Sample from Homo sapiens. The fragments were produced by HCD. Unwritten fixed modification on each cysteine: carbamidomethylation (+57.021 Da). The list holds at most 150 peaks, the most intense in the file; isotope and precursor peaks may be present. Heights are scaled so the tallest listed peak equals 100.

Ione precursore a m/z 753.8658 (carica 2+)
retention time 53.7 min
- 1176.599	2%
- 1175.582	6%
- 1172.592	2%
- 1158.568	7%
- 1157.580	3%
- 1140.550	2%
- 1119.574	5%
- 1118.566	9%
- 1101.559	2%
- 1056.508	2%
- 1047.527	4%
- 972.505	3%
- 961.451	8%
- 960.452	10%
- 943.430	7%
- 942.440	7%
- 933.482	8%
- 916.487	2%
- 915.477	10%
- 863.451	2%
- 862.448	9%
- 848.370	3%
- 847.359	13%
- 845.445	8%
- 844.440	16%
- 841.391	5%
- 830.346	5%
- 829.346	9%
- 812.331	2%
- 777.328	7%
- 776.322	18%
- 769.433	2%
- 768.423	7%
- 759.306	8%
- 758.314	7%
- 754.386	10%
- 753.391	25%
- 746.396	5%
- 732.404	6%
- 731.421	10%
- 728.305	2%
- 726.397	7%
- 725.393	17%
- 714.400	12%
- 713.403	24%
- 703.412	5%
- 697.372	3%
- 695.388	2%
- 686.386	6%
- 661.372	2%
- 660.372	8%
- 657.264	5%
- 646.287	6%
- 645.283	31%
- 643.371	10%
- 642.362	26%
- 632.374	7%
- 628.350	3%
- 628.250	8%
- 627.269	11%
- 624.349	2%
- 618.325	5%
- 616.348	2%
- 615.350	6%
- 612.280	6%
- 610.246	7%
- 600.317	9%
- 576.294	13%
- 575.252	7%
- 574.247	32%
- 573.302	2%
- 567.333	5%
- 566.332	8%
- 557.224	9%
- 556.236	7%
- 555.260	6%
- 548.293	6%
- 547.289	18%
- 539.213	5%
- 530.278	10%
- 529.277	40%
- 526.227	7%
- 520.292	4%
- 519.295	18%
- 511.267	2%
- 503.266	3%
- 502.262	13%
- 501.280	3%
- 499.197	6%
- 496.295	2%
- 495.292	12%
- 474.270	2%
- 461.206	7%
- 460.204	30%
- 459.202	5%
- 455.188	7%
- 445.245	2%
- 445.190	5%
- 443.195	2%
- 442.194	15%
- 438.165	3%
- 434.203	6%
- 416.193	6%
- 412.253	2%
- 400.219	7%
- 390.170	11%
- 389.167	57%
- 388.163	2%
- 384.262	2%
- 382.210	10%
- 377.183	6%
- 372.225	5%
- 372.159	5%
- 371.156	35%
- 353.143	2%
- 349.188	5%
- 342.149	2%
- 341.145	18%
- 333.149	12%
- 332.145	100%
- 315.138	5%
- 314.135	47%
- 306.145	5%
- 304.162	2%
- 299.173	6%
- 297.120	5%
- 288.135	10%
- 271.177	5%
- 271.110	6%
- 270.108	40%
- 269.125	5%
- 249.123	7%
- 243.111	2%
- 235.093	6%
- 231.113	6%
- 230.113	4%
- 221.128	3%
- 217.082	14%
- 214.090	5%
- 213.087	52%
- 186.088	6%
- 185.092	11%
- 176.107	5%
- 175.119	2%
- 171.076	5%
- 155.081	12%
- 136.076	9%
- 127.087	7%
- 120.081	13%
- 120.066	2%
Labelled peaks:
y1+	120.066
y2+	235.093
y3+	332.145
y4+	389.167
y5+	460.204
y6+	574.247
y7+	645.283
y8+	776.322
y9+	847.359
y10+	960.452
b2+	249.123
b3+	306.145
b4+	377.183
b5+	434.203
b6+	547.289
b7+	660.372
b9+	862.448
b10+	933.482
b11+	1047.527
b12+	1118.566
b13+	1175.582
y2-H2O+	217.082
y3-H2O+	314.135
y4-H2O+	371.156
y5-H2O+	442.194
y6-H2O+	556.236
y6-NH3+	557.224
y7-H2O+	627.269
y8-H2O+	758.314
y9-H2O+	829.346
y10-H2O+	942.440
y11-NH3+	1056.508
b2-H2O+	231.113
b3-H2O+	288.135
b5-H2O+	416.193
b6-H2O+	529.277
b7-H2O+	642.362
b8-H2O+	713.403
b9-H2O+	844.440
b10-H2O+	915.477
b13-H2O+	1157.580
b13-NH3+	1158.568
a2+	221.128
a4+	349.188
a6+	519.295
a7+	632.374
int(GP-CO)	127.087
int(GP)	155.081
int(PD-CO)	185.092
int(AN)	186.088
int(PD)	213.087
int(TGA)	230.113
int(NAG)	243.111
int(GPD)	270.108
int(GAGI)	299.173
int(AGPD)	341.145
int(AMAN)	388.163
Imm-F	120.081
int(PD) isotope	214.090
int(GPD) isotope	271.110
y3-H2O+ isotope	315.138
y3+ isotope	333.149
int(AGPD) isotope	342.149
y4-H2O+ isotope	372.159
y4+ isotope	390.170
y5-H2O+ isotope	443.195
y5+ isotope	461.206
b6-H2O+ isotope	530.278
b6+ isotope	548.293
y6+ isotope	575.252
b7-H2O+ isotope	643.371
y7+ isotope	646.287
b7+ isotope	661.372
b8-H2O+ isotope	714.400
y8+ isotope	777.328
y9-H2O+ isotope	830.346
b9-H2O+ isotope	845.445
y9+ isotope	848.370
b9+ isotope	863.451
b10-H2O+ isotope	916.487
y10+ isotope	961.451
b12+ isotope	1119.574
Proposed sequence: FTGAGILAMANAGPDT 99%
PTMs: none; Molecular formula: C65H103N17O22S; Monoisotopic mass: 1505.7184 Da; Error: -0.9 ppm; Intensity explained: 74%; Backbone bonds with an ion: 14 of 15; Species: Homo sapiens; Stretches of unproven order: F1-T2